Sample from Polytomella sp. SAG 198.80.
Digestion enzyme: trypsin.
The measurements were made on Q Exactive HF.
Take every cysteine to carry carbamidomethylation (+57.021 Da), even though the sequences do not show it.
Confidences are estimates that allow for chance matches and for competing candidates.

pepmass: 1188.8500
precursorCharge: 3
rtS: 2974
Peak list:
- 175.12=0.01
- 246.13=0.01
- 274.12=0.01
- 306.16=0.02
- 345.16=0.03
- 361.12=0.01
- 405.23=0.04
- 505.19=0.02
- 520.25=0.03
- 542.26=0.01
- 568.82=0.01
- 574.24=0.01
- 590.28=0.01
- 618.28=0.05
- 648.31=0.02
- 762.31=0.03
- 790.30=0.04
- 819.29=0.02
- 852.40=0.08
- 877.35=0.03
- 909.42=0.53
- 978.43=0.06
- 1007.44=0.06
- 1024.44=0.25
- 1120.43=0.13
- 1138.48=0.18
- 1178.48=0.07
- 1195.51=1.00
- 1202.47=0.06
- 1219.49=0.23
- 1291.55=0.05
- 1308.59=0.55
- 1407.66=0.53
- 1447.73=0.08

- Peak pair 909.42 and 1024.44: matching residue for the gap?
  Gap 115.02: asparagine (N) with deamidation, residue mass 115.03.

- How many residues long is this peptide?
  It has 33 residues.

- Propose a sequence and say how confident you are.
    CLACLSGDENVCEAGYTGSIVLGNN(deam)GGFQDVMR: confident

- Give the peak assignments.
  y(11) (1195.51), y(12) (1308.59), y(8) (909.42), y(13) (1407.66), y(9) (1024.44), b(11) (1219.49), y(10) (1138.48), b(10) (1120.43), y(7) (852.40), y(11)-NH3 (1178.48), b(11)-NH3 (1202.47), b(5) (618.28), y(3) (405.23), b(3) (345.16), b(8) (877.35), y(4) (520.25), y(5) (648.31), b(4) (505.19), y(2) (306.16), a(5) (590.28), CEA internal (361.12), a(2) (246.13), y(1) (175.12), b(2) (274.12)

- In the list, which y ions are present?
  y1, y2, y3, y4, y5, y7, y8, y9, y10, y11, y12 and y13.

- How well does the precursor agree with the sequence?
  A theoretical m/z of 1188.8548 puts the error at -4.0 ppm.

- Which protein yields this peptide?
  Enoyl reductase (ER) domain-containing protein (PPAR00522_LOCUS15430, A0A7S0VAU5, Polytomella parva), residues 177 to 209.